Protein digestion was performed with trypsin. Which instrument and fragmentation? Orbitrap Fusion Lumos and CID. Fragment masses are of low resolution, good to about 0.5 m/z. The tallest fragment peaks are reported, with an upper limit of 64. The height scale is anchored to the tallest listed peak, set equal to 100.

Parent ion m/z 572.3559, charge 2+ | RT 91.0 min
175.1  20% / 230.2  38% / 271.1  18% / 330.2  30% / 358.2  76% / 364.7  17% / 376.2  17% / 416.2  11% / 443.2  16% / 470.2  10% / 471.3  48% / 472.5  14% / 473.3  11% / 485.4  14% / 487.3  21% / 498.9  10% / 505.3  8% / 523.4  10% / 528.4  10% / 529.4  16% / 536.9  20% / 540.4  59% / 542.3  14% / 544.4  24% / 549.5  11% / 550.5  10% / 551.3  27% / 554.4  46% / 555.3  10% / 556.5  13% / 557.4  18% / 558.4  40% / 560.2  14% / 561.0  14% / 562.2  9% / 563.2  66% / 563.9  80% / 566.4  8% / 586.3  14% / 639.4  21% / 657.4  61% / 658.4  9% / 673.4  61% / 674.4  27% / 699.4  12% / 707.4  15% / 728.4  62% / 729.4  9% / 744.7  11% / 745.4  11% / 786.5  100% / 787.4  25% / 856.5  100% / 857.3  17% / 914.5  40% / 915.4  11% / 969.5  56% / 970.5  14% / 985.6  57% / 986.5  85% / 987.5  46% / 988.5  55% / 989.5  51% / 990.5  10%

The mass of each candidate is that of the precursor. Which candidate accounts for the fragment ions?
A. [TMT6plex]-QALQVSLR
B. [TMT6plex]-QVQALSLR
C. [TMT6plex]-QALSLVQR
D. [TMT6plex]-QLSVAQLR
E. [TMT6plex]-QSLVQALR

The answer is [TMT6plex]-QLSVAQLR, option D. Number of matched b and y ions: 6 for A, 5 for B, 5 for C, 13 for D and 10 for E.

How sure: very high, 99%
Ion assignments:
ion	m/z
y1	175.1
y2-NH3	271.1
a1	330.2
b1	358.2
y3	416.2
y4-NH3	470.2
b2	471.3
y4	487.3
b3-H2O	540.4
b3	558.4
precursor-H2O++	563.2
y5	586.3
b4-H2O	639.4
b4	657.4
b4 13C	658.4
y6	673.4
y6 13C	674.4
b5	728.4
b5 13C	729.4
y7	786.5
y7 13C	787.4
b6	856.5
b6 13C	857.3
b7	969.5
b7 13C	970.5